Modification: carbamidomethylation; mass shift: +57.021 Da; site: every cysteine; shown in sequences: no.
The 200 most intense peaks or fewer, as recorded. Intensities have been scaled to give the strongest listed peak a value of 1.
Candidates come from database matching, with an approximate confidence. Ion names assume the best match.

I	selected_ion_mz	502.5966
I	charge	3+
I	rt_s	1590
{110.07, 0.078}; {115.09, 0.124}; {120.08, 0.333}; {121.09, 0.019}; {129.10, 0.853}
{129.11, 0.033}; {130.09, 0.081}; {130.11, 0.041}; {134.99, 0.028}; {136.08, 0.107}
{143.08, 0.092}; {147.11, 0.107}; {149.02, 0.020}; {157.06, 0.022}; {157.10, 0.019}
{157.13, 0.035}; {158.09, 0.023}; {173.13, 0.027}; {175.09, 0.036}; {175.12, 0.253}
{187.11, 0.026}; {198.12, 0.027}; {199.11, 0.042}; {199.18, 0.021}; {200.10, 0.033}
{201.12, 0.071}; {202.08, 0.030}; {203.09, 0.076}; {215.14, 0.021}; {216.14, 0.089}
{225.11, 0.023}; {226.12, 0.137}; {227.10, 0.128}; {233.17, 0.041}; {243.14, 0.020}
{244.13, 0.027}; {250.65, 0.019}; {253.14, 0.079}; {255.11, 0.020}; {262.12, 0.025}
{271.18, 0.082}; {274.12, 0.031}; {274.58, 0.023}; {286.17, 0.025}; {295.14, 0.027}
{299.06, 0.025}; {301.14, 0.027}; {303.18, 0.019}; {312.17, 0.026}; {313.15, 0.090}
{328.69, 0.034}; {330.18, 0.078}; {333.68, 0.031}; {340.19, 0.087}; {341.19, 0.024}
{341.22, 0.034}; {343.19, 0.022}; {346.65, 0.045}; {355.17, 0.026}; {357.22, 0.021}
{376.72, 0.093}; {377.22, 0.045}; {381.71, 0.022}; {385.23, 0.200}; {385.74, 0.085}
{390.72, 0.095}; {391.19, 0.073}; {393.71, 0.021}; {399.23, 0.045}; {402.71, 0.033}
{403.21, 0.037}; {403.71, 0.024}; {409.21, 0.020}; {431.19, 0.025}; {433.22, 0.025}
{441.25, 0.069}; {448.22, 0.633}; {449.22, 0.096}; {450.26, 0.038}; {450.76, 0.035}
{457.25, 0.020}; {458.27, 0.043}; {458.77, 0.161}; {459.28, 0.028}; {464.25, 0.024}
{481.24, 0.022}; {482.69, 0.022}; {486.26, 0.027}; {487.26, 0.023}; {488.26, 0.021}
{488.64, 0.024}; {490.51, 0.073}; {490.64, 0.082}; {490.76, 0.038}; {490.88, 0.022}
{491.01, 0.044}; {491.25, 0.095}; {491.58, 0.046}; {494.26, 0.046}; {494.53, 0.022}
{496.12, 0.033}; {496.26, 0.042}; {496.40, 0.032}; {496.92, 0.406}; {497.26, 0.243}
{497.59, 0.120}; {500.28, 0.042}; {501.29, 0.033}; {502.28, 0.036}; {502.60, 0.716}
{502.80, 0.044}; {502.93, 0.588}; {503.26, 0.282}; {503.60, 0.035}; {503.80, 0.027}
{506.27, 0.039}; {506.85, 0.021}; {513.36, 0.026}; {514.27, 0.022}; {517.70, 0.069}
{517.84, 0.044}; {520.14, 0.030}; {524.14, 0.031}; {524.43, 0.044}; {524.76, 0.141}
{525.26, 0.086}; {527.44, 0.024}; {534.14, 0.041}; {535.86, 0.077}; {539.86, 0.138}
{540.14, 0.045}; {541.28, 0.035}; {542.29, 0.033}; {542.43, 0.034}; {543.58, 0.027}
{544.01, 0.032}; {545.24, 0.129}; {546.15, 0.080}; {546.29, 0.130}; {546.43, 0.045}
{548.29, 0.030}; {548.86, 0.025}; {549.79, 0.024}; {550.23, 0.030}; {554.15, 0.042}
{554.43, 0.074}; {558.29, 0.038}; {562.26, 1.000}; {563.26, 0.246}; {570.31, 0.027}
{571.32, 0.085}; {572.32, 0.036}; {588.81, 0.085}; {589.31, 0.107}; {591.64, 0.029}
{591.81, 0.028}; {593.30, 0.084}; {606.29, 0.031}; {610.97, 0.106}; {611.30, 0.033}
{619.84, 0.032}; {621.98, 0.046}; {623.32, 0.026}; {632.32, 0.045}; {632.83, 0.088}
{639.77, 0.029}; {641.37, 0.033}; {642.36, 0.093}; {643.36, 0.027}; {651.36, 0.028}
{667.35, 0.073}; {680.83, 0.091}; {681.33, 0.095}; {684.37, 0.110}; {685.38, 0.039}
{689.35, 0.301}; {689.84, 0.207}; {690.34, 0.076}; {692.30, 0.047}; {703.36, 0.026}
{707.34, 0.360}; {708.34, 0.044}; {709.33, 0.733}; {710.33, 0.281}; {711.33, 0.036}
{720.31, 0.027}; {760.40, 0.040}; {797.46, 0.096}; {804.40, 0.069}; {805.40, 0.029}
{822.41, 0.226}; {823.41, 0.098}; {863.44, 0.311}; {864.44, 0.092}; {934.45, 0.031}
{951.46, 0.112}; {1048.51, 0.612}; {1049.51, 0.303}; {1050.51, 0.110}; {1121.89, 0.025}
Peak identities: y1 +R 175.12; y3 +SE 391.19; y4 +G 448.22; y5 +N 562.26; y6 +F 709.33; y6 2+ 355.17; y7 +L 822.41; y8 +E 951.46; y9 +P 1048.51; y9 2+ 524.76; y10 2+ +K 588.81; y11 2+ +S 632.32; y12 2+ +N 689.35; b2 +KN 243.14; b3 +S 330.18; b4 +K 458.27; b6 +PE 684.37; b7 +L 797.46; b7 2+ 399.23; y1-NH3 158.09; y4-NH3 431.19; y5-NH3 545.24; y6-NH3 692.30; y6-NH3 2+ 346.65; y7-H2O 804.40; y7-H2O 2+ 402.71; y11-H2O 2+ 623.32; y12-NH3 2+ 680.83; b2-NH3 226.12; b3-H2O 312.17; b3-NH3 313.15; b6-NH3 667.35; b6-H2O 2+ 333.68; b7-NH3 2+ 390.72; b8-NH3 2+ 464.25; b11-NH3 2+ 593.30; parent-NH3 3+ 496.92; parent 3+ 502.60; internal SK-H2O 198.12; internal PE-CO 199.11; internal NS 202.08; internal SK 216.14; internal PE 227.10; internal FN 262.12; internal PEL 340.19; internal PELF 487.26; imm F 120.08; imm R 129.11; imm F isotope 121.09; y4 isotope 449.22; b4 isotope 459.28; parent-NH3 3+ isotope 497.26; parent-NH3 3+ 2nd isotope 497.59; parent 3+ isotope 502.93; parent 3+ 2nd isotope 503.26; parent 3+ 3rd isotope 503.60; y9 2+ isotope 525.26; y5 isotope 563.26; y10 2+ isotope 589.31; y12-NH3 2+ isotope 681.33; b6 isotope 685.38; y12 2+ isotope 689.84; y12 2+ 2nd isotope 690.34; y6 isotope 710.33; y6 2nd isotope 711.33; y7-H2O isotope 805.40; y7 isotope 823.41; y9 isotope 1049.51; y9 2nd isotope 1050.51
Best match: KNSKPELFNGSER, 99%
Molecular formula: C64H104N20O22
Calculated mass: 1504.7634 Da
From protein: POU domain, class 4, transcription factor 3 (POU4F3, Q15319)
Protein positions: 262-274
Neutral mass: 1504.768 Da

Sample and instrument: Species of origin: Homo sapiens. For these spectra the fragmentation method was HCD.